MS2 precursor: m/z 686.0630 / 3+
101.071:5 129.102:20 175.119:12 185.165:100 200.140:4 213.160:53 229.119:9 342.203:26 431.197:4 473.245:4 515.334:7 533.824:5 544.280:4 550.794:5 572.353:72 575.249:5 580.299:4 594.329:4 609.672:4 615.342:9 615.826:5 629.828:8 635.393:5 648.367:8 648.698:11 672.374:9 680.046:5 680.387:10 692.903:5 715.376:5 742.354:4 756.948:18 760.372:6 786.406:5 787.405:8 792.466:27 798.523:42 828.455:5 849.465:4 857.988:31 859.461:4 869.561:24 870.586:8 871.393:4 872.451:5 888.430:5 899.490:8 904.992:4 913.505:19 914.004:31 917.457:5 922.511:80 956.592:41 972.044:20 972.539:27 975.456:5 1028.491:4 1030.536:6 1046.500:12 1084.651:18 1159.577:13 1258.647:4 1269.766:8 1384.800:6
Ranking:
* IVEMAKDGKQSAIIGNILR 0.99
Molecular formula: C89H158N26O27S
Theoretical neutral mass: 2055.1510 Da
Backbone bonds with an ion: 14 of 18
Order not fixed by the main ion series: G8-K9, N16-L18
Fragment assignments:
ion	m/z
imm. Q	101.071
y1+	175.119
a2+	185.165
AK internal	200.140
b2+	213.160
VE internal	229.119
b3+	342.203
VEMA internal	431.197
b4+	473.245
y4+	515.334
y10-H2O++	533.824
b5+	544.280
b10++	550.794
y5+	572.353
y17+++	615.342
b12++	629.828
y12++	635.393
y18+++	648.367
y18+++ M+1	648.698
b6+	672.374
prec-NH3+++	680.387
y13++	692.903
y14++	756.948
b7+	787.405
y15++	792.466
y7+	798.523
y16++	857.988
y8+	869.561
y17-H2O++	913.505
y17-NH3++	914.004
y17++	922.511
y9+	956.592
y18++	972.044
y18++ M+1	972.539
y10+	1084.651
b12+	1258.647
y12+	1269.766
y13+	1384.800

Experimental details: The study's record names Nitratidesulfovibrio vulgaris str. Hildenborough and Methanococcus maripaludis S2. Recorded for this sample: treatment: monoculture; material: whole cells; medium: CCMA medium, anaerobic, 37 °C; time: stationary phase. Cleavage enzyme: trypsin. Mass spectrometer: Orbitrap Exploris 480. Fragmentation method: HCD.